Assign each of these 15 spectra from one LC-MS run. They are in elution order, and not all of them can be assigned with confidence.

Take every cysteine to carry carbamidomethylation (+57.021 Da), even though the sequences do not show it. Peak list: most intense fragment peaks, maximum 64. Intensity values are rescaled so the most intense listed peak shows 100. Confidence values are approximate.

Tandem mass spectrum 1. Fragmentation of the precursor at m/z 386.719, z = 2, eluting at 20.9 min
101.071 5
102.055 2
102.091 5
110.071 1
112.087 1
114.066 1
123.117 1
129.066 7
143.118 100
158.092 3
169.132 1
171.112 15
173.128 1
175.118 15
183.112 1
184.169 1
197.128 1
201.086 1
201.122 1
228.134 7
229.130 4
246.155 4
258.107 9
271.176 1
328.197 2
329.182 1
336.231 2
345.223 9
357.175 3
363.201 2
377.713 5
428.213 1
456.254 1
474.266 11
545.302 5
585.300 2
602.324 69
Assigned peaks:
175.118 y1 +R
246.155 y2 +A
345.223 y3 +V
474.266 y4 +E
545.302 y5 +A
602.324 y6 +G
171.112 b2 +GI
228.134 b3 +G
428.213 b5 +AE
158.092 y1-NH3
229.130 y2-NH3
328.197 y3-NH3
456.254 y4-H2O
585.300 y6-NH3
143.118 a2
377.713 precursor-H2O 2+
101.071 int. GA-CO
129.066 int. GA
201.086 int. AE
258.107 int. GAE
357.175 int. GAEV
102.055 Imm-E
112.087 Imm-R-NH3
Proposed sequence: GIGAEVAR
Estimated confidence: 0.99
Modified residues: none
Cleavages seen: 6 of 7
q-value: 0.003

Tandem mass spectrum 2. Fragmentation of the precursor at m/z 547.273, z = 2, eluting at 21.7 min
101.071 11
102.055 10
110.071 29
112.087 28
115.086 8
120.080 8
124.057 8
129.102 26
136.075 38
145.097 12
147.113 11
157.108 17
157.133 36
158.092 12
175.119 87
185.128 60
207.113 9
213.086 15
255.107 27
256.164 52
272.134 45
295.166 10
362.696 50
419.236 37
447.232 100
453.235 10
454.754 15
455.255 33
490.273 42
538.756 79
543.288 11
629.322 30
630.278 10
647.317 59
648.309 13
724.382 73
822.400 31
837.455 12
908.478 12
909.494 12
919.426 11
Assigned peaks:
175.119 y1 +R
447.232 y4 +GTN
822.400 y7 +FID
272.134 b2 +RD
647.317 b5 +FID
919.426 b8 +GTN
157.108 y1-H2O
158.092 y1-NH3
255.107 b2-NH3
630.278 b5-NH3
538.756 precursor-NH3 2+
112.087 Imm-R-NH3
120.080 Imm-F
Proposed sequence: RDFIDGTNR
Estimated confidence: 0.40

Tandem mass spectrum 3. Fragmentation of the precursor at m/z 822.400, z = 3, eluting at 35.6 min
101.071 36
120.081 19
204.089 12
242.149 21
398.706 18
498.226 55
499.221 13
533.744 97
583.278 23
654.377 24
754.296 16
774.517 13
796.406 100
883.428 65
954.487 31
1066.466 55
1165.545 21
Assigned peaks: none
Proposed sequence: no confident match

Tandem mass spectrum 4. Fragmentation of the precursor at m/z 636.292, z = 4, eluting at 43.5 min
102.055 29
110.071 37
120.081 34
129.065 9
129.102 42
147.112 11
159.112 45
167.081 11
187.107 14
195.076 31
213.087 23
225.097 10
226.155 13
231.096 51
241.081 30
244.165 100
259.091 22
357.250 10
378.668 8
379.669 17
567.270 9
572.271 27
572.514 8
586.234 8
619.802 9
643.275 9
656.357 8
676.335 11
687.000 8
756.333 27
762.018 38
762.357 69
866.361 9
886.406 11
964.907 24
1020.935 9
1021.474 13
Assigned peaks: none
Proposed sequence: unidentified

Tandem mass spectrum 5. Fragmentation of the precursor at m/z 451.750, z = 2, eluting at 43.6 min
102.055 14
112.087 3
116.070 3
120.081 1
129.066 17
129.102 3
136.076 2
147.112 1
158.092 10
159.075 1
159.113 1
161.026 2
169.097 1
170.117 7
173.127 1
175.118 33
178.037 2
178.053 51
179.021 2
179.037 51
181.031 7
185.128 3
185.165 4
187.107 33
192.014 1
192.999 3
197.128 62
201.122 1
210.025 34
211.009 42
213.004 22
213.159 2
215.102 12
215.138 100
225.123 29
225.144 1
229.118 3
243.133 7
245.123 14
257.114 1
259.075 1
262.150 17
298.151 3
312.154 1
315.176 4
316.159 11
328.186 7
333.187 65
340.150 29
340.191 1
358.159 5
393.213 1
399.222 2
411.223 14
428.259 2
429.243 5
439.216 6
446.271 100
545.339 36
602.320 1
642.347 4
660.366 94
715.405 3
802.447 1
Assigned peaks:
175.118 y1 +R
262.150 y2 +S
333.187 y3 +A
446.271 y4 +L
545.339 y5 +V
660.366 y6 +D
243.133 b2 +EI
358.159 b3 +D
158.092 y1-NH3
245.123 y2-NH3
315.176 y3-H2O
316.159 y3-NH3
428.259 y4-H2O
429.243 y4-NH3
225.123 b2-H2O
340.150 b3-H2O
439.216 b4-H2O
102.055 a1
215.138 a2
159.075 int. AS
185.128 int. LA
185.165 int. VL-CO
187.107 int. DV-CO
201.122 int. ID-CO
213.159 int. VL
215.102 int. DV
229.118 int. ID
328.186 int. IDV
399.222 int. DVLA
112.087 Imm-R-NH3
Proposed sequence: EIDVLASR
Estimated confidence: 0.99
Modified residues: none
Cleavages seen: 6 of 7
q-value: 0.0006

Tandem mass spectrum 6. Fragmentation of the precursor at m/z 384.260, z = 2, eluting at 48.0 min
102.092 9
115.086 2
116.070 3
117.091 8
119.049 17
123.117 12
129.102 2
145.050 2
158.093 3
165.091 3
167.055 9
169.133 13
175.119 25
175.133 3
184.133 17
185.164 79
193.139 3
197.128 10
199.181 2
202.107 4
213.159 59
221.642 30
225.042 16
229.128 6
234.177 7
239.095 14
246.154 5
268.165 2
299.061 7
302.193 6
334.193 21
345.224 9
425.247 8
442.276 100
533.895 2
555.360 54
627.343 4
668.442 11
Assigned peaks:
175.119 y1 +R
246.154 y2 +A
345.224 y3 +V
442.276 y4 +P
221.642 y4 2+
555.360 y5 +L
668.442 y6 +L
213.159 b2 +VL
158.093 y1-NH3
229.128 y2-NH3
425.247 y4-NH3
185.164 a2
169.133 int. PV-CO
197.128 int. PV
268.165 int. PVA
Proposed sequence: VLLPVAR
Estimated confidence: 0.95
Modified residues: none
Cleavages seen: 6 of 6
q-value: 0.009

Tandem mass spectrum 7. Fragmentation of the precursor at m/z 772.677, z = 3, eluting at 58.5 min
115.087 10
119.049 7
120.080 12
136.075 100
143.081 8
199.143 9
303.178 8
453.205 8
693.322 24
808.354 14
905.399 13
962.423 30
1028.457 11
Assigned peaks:
303.178 y2 +QR
693.322 y6
808.354 y7 +D
905.399 y8 +P
453.205 y8 2+
962.423 y9 +G
143.081 b2 +AA
1028.457 b11
115.087 a2
120.080 Imm-F
136.075 Imm-Y
Proposed sequence: AATDPTTQGGQYYGPDGFGEQR
Estimated confidence: 0.90
Modified residues: none
Cleavages seen: 7 of 21
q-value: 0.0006

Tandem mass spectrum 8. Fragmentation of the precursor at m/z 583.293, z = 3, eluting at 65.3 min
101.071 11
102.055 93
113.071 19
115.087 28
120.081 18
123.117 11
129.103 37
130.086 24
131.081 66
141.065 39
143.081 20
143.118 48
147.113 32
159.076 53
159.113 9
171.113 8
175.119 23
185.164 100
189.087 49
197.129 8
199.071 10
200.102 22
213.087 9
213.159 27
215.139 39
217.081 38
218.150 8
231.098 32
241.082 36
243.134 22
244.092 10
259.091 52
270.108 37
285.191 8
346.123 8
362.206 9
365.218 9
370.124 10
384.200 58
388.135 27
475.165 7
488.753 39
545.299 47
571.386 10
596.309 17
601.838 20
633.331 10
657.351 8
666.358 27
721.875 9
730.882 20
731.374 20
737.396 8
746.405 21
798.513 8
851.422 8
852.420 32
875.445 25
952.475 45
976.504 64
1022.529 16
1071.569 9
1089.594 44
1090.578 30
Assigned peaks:
147.113 y1 +K
362.206 y3 +SQ
633.331 y5 +RD
746.405 y6 +I
875.445 y7 +E
976.504 y8 +T
488.753 y8 2+
1089.594 y9 +L
545.299 y9 2+
601.838 y10 2+ +I
666.358 y11 2+ +E
730.882 y12 2+ +E
159.076 b2 +AS
129.103 y1-H2O
130.086 y1-NH3
1071.569 y9-H2O
657.351 y11-H2O 2+
721.875 y12-H2O 2+
141.065 b2-H2O
270.108 b3-H2O
131.081 a2
346.123 int. SEE
370.124 int. EEE-H2O
388.135 int. EEE
475.165 int. SEEE
101.071 Imm-Q
102.055 Imm-E
Proposed sequence: ASEEEILTEIRDSQK
Estimated confidence: 0.99
Modified residues: none
Cleavages seen: 11 of 14
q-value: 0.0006

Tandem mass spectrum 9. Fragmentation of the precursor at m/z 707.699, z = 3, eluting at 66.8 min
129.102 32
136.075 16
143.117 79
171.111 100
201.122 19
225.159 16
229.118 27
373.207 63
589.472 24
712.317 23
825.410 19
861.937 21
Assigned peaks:
373.207 y3 +PEK
712.317 y6 +SHD
825.410 y7 +L
861.937 y16 2+
171.111 b2 +VA
129.102 y1-H2O
143.117 a2
201.122 int. LS
229.118 int. VE
Proposed sequence: VAVELGNSAQEVVLSHDPEK
Estimated confidence: 0.90
Modified residues: none
Cleavages seen: 5 of 19
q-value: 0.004

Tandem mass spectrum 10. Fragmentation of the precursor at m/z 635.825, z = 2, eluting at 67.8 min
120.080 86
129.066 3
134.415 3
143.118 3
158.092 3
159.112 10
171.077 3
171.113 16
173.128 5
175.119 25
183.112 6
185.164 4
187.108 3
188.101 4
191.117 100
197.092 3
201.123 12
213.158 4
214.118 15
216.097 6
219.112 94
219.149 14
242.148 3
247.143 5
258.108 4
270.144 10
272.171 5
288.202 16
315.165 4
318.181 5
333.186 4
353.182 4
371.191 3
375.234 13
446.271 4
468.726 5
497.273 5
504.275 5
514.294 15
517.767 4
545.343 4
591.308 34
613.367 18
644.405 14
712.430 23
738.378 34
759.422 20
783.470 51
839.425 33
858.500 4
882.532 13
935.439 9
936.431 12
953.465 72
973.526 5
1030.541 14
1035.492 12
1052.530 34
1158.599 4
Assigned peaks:
175.119 y1 +R
288.202 y2 +L
375.234 y3 +S
504.275 y4 +E
591.308 y5 +S
738.378 y6 +F
839.425 y7 +T
953.465 y8 +N
1052.530 y9 +V
219.112 b2 +AF
318.181 b3 +V
158.092 y1-NH3
936.431 y8-NH3
468.726 y8-NH3 2+
517.767 y9-H2O 2+
191.117 a2
173.128 int. SL-CO
183.112 int. SL-H2O
188.101 int. NT-CO
201.123 int. SL
214.118 int. VN
216.097 int. NT
219.149 int. FV-CO
247.143 int. FV
315.165 int. VNT
120.080 Imm-F
Proposed sequence: AFVNTFSESLR
Estimated confidence: 0.99
Modified residues: none
Cleavages seen: 9 of 10
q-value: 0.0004

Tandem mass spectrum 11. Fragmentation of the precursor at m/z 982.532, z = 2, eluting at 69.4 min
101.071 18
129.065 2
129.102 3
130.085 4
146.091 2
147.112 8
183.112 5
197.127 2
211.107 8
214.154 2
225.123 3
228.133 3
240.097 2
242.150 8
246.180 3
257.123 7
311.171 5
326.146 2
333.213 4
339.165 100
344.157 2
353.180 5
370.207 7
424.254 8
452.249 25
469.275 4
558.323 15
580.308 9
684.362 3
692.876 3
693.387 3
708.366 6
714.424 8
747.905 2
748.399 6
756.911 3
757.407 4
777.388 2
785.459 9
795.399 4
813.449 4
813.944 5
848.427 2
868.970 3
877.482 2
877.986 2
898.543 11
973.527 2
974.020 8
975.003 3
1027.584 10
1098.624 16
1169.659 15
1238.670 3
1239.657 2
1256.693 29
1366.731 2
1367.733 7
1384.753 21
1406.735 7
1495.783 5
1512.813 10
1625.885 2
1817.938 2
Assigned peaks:
147.112 y1 +K
246.180 y2 +V
333.213 y3 +S
558.323 y6 +PGA
1169.659 y12
1256.693 y13 +S
1384.753 y14 +Q
692.876 y14 2+
1512.813 y15 +Q
756.911 y15 2+
1625.885 y16 +L
813.449 y16 2+
877.482 y17 2+ +Q
211.107 b2 +(pyro)-QV
339.165 b3 +Q
452.249 b4 +L
580.308 b5 +Q
708.366 b6 +Q
795.399 b7 +S
1406.735 b13
1817.938 b18
129.102 y1-H2O
130.085 y1-NH3
1238.670 y13-H2O
1239.657 y13-NH3
1366.731 y14-H2O
1367.733 y14-NH3
684.362 y14-NH3 2+
1495.783 y15-NH3
747.905 y15-H2O 2+
748.399 y15-NH3 2+
868.970 y17-NH3 2+
777.388 b7-H2O
183.112 a2
311.171 a3
424.254 a4
973.527 precursor-H2O 2+
974.020 precursor-NH3 2+
129.065 int. GA
214.154 int. QL-CO
228.133 int. VQ
242.150 int. QL
257.123 int. QQ
326.146 int. QQS-H2O
344.157 int. QQS
370.207 int. QLQ
469.275 int. VQLQ
101.071 Imm-Q
757.407 y15 2+ iso1
813.944 y16 2+ iso1
877.986 y17 2+ iso1
Proposed sequence: (pyro)-QVQLQQSGAELAK(ac)PGASVK
Estimated confidence: 0.85
Modified residues: cyclisation to pyroglutamate on the N-terminus and acetylation on K13
Cleavages seen: 10 of 18
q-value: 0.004

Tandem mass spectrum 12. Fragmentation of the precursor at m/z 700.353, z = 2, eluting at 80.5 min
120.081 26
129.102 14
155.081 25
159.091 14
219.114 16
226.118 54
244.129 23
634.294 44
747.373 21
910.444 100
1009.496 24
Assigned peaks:
634.294 y5
747.373 y6 +I
910.444 y7 +Y
1009.496 y8 +V
244.129 b3 +ATA
155.081 b2-H2O
226.118 b3-H2O
120.081 Imm-F
Proposed sequence: ATAFVYIGEICR
Estimated confidence: 0.90
Modified residues: only the fixed ones
Cleavages seen: 5 of 11
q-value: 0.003

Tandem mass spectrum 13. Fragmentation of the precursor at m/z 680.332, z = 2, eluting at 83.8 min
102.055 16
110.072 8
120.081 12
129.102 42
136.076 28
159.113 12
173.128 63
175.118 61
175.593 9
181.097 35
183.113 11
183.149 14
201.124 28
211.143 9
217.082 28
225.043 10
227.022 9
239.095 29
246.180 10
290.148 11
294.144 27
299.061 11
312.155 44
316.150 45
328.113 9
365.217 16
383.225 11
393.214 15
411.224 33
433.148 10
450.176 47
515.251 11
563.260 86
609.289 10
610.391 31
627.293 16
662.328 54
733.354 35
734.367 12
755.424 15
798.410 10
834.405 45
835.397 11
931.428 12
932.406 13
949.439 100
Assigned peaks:
175.118 y1 +R
290.148 y2 +D
450.176 y3 +C
563.260 y4 +L
662.328 y5 +V
733.354 y6 +A
834.405 y7 +T
949.439 y8 +D
312.155 b3 +(pyro)-QVT
411.224 b4 +V
627.293 b6 +DT
433.148 y3-NH3
931.428 y8-H2O
932.406 y8-NH3
294.144 b3-H2O
393.214 b4-H2O
609.289 b6-H2O
183.113 a2
383.225 a4
173.128 int. VT-CO
201.124 int. VT
217.082 int. DT
316.150 int. TVD
Proposed sequence: (pyro)-QVTVDTAVLCDR
Estimated confidence: 0.99
Modified residues: cyclisation to pyroglutamate on the N-terminus
Cleavages seen: 9 of 11
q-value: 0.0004

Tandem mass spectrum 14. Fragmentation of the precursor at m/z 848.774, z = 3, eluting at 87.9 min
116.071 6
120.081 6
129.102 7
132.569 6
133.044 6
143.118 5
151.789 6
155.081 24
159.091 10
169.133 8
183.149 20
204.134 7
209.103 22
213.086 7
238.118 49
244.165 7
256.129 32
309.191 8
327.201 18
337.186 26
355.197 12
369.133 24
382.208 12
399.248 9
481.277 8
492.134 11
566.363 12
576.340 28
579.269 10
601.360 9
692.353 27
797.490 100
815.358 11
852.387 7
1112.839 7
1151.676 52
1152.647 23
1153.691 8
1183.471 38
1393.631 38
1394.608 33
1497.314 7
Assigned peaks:
204.134 y2 +GK
601.360 y6
797.490 y8 +PV
399.248 y8 2+
1151.676 y12
576.340 y12 2+
209.103 b2 +AH
369.133 b3 +C
579.269 b5 +PL
692.353 b6 +L
852.387 b7 +C
1183.471 b10 +TDD
1393.631 b12 +PL
129.102 y1-H2O
155.081 int. PG
213.086 int. DP
238.118 int. PGT-H2O
256.129 int. PGT
327.201 int. NVI
355.197 int. PGTV
382.208 int. PVAN
481.277 int. PVANV
492.134 int. CTDD
133.044 Imm-C(cam)
Proposed sequence: AHCPLLCTDDPLPGTVPVANVIGK
Estimated confidence: 0.90
Modified residues: only the fixed ones
Cleavages seen: 10 of 23
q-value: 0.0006

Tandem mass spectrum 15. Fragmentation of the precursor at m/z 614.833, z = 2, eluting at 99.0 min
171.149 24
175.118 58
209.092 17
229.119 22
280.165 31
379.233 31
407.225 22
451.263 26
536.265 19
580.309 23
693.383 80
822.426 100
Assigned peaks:
175.118 y1 +R
451.263 y3 +YL
580.309 y4 +E
693.383 y5 +L
822.426 y6 +E
209.092 b2 +(pyro)-QP
407.225 b4 +VV
536.265 b5 +E
280.165 a3
379.233 a4
Proposed sequence: (pyro)-QPVVELEYLR
Estimated confidence: 0.99
Modified residues: cyclisation to pyroglutamate on the N-terminus
Cleavages seen: 6 of 9
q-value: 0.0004

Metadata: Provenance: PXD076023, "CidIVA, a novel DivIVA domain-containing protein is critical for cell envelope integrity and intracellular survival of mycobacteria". Experimental condition: organism: Mycobacterium smegmatis; material: cell lysate immunoprecipitate; treatment: anti-FLAG pull-down; time: 12 h growth. The peptides come from proteins digested with trypsin. The measurements used orbitrap as the mass spectrometer and HCD for fragmentation.